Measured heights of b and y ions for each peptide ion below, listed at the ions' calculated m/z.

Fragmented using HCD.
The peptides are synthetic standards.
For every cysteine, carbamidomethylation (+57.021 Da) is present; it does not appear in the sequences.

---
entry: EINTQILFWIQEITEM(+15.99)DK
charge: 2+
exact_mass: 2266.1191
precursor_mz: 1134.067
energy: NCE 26
mz_values: [1681.851, 1568.766, 1455.682, 1308.614, 1145.599, 1122.535, 1009.451, 881.392, 812.451, 752.349, 699.367, 639.265, 586.283]
intensity_values: [16, 46, 67, 100, 16, 70, 66, 21, 18, 16, 63, 58, 48]
label: ["y13", "y12", "y11", "y10", "b9", "y9", "y8", "y7", "b7", "y6", "b6", "y5", "b5"]

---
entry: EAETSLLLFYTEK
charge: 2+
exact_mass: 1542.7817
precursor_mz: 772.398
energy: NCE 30
mz_values: [1343.709, 1214.667, 1113.619, 1026.587, 913.503, 800.419, 744.377, 687.335, 631.293, 540.266, 431.177, 377.203, 330.130, 276.155, 201.087, 147.113]
intensity_values: [15, 40, 68, 43, 100, 87, 37, 77, 3, 47, 2, 41, 13, 10, 39, 17]
label: ["y11", "y10", "y9", "y8", "y7", "y6", "b7", "y5", "b6", "y4", "b4", "y3", "b3", "y2", "b2", "y1"]

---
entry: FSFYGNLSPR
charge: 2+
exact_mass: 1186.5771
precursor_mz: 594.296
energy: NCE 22
mz_values: [1040.516, 953.484, 916.420, 829.388, 806.416, 716.304, 643.352, 602.261, 586.331, 545.239, 520.762, 477.246, 472.288, 403.711, 382.176, 359.204, 272.172, 235.108, 175.119]
intensity_values: [18, 57, 3, 7, 79, 2, 100, 3, 16, 11, 9, 64, 11, 5, 22, 46, 26, 43, 3]
label: ["y9", "y8", "b8", "b7", "y7", "b6", "y6", "b5", "y5", "b4", "y9(2+)", "y8(2+)", "y4", "y7(2+)", "b3", "y3", "y2", "b2", "y1"]

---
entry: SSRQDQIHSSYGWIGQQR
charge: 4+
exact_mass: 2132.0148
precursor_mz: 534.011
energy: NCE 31
mz_values: [1346.608, 952.460, 815.401, 787.421, 766.847, 702.317, 673.808, 659.818, 645.297, 601.342, 574.258, 563.765, 520.249, 488.258, 476.733, 431.236, 303.178, 301.174, 244.632, 230.119, 175.119, 175.071]
intensity_values: [1, 5, 10, 3, 11, 10, 51, 2, 6, 18, 4, 8, 8, 100, 11, 7, 5, 4, 1, 1, 8, 1]
label: ["b12", "b8", "b7", "y6", "b13(2+)", "b6", "b12(2+)", "y11(2+)", "b11(2+)", "y5", "b5", "b10(2+)", "b9(2+)", "y4", "b8(2+)", "y3", "y2", "y5(2+)", "y4(2+)", "b4(2+)", "y1", "b2"]

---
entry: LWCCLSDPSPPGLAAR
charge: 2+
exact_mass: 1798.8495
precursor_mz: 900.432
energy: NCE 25
mz_values: [1500.693, 1340.663, 1180.632, 1119.460, 1067.548, 980.516, 935.375, 865.489, 843.890, 820.348, 768.436, 750.850, 733.316, 681.404, 620.232, 584.352, 460.201, 433.248, 317.193, 300.171, 246.156, 175.119]
intensity_values: [7, 12, 9, 17, 34, 20, 30, 100, 4, 9, 3, 28, 12, 40, 7, 9, 15, 8, 9, 11, 7, 4]
label: ["y14", "y13", "y12", "b9", "y11", "y10", "b7", "y9", "y15(2+)", "b6", "y8", "y14(2+)", "b5", "y7", "b4", "y6", "b3", "y9(2+)", "y3", "b2", "y2", "y1"]

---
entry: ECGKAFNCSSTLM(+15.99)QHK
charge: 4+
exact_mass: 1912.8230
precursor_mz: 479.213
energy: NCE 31
mz_values: [947.461, 860.429, 773.397, 720.324, 672.350, 611.271, 559.266, 554.250, 542.257, 474.234, 430.718, 412.230, 387.202, 369.836, 336.679, 290.081, 284.172, 147.113]
intensity_values: [37, 56, 54, 40, 60, 52, 100, 98, 71, 100, 72, 28, 39, 15, 11, 18, 47, 71]
label: ["y8", "y7", "y6", "y12(2+)", "y5", "y10(2+)", "y4", "y9(2+)", "y14(3+)", "y8(2+)", "y7(2+)", "y3", "y6(2+)", "y9(3+)", "y5(2+)", "b2", "y2", "y1"]

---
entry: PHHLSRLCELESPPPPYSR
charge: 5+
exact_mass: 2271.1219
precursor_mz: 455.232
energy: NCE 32
mz_values: [730.359, 716.373, 686.843, 634.324, 622.322, 619.320, 584.295, 565.780, 522.267, 519.593, 501.259, 487.242, 485.262, 458.231, 450.732, 425.214, 415.217, 407.216, 377.522, 372.178, 358.690, 310.164, 262.151, 243.135, 235.119, 175.119]
intensity_values: [12, 10, 75, 3, 45, 55, 2, 56, 100, 3, 8, 19, 4, 21, 2, 9, 9, 3, 14, 6, 3, 7, 4, 3, 21, 14]
label: ["b12(2+)", "y6", "b11(2+)", "y16(3+)", "b10(2+)", "y5", "b15(3+)", "b9(2+)", "y4", "b13(3+)", "b8(2+)", "b12(3+)", "b4", "b11(3+)", "y8(2+)", "y3", "b10(3+)", "y7(2+)", "b9(3+)", "b3", "y6(2+)", "y5(2+)", "y2", "b4(2+)", "b2", "y1"]

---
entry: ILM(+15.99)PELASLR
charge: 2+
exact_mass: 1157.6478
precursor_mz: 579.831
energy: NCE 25
mz_values: [1045.571, 932.487, 871.459, 785.452, 784.427, 713.390, 688.399, 600.306, 559.356, 523.289, 471.264, 466.747, 446.272, 393.229, 375.235, 374.211, 288.203, 227.175, 175.119]
intensity_values: [1, 18, 1, 100, 1, 1, 2, 1, 4, 8, 1, 57, 4, 4, 2, 24, 1, 18, 1]
label: ["y9", "y8", "b8", "y7", "b7", "b6", "y6", "b5", "y5", "y9(2+)", "b4", "y8(2+)", "y4", "y7(2+)", "y3", "b3", "y2", "b2", "y1"]

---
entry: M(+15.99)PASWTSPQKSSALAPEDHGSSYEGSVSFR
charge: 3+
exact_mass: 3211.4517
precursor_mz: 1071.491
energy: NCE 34
mz_values: [1653.714, 1312.592, 1218.575, 1175.533, 1118.511, 1031.479, 862.879, 827.361, 714.313, 656.799, 652.341, 409.219, 403.165, 316.133, 245.095, 175.119]
intensity_values: [63, 49, 35, 100, 19, 26, 24, 75, 16, 42, 47, 21, 22, 32, 42, 20]
label: ["y15", "y12", "y23(2+)", "y11", "y10", "y9", "y16(2+)", "y15(2+)", "y13(2+)", "y12(2+)", "y6", "y3", "b4", "b3", "b2", "y1"]

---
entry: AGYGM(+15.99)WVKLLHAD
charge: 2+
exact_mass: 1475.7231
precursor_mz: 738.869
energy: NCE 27
mz_values: [1135.597, 1022.513, 981.552, 781.334, 696.404, 674.840, 672.350, 636.832, 593.308, 455.225, 455.218, 342.141, 134.045]
intensity_values: [43, 20, 47, 30, 44, 37, 68, 100, 41, 19, 19, 81, 17]
label: ["b10", "b9", "y8", "b7", "y6", "y11(2+)", "b12(2+)", "b11(2+)", "y10(2+)", "y4", "b8(2+)", "y3", "y1"]

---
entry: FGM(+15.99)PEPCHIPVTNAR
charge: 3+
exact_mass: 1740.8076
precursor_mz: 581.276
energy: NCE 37
mz_values: [1164.594, 1067.542, 907.511, 835.311, 770.452, 695.848, 657.368, 582.801, 560.315, 534.274, 461.247, 454.259, 360.199, 352.133, 329.188, 246.156, 205.097, 175.119]
intensity_values: [11, 3, 10, 1, 12, 4, 100, 12, 4, 2, 7, 1, 1, 8, 4, 1, 13, 4]
label: ["y10", "y9", "y8", "b7", "y7", "y12(2+)", "y6", "y10(2+)", "y5", "y9(2+)", "y4", "y8(2+)", "y3", "b3", "y6(2+)", "y2", "b2", "y1"]